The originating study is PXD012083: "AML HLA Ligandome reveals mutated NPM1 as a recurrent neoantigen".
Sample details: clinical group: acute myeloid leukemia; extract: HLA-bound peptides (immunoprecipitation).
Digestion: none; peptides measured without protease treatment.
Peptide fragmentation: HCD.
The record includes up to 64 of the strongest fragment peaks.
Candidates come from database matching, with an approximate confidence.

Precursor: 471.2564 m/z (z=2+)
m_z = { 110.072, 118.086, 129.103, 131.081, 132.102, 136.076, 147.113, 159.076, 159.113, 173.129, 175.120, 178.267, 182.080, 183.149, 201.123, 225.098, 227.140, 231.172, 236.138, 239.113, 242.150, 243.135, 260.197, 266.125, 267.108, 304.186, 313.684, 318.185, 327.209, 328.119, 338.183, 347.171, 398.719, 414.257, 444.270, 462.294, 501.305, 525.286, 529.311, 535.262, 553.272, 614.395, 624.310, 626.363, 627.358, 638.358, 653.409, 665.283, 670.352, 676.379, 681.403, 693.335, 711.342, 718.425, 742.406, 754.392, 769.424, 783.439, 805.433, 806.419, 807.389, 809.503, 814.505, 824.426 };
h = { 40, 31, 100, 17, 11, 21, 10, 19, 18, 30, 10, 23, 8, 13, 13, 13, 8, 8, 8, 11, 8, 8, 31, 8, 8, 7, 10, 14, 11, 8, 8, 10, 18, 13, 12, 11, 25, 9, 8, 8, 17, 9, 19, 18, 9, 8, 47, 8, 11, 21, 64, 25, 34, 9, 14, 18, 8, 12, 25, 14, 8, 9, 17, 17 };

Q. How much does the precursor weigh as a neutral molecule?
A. It comes to 940.498 Da, via (m/z − 1.00728) × 2.

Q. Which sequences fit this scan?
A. ASLSHQSLV, very strong, 99%

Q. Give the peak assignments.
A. 110.072 -> immonium H; 711.342 -> b7; 118.086 -> y1; 693.335 -> b7-H2O; 624.310 -> b6; 159.076 -> b2; 824.426 -> b8; 131.081 -> a2; 806.419 -> b8-H2O; 783.439 -> y7; 670.352 -> y6; 347.171 -> b7-H2O^2; 338.183 -> internal LSH; 231.172 -> y2

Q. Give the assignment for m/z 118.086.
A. What appears at m/z 118.086 is y1, namely the last residue (V), charge 1+.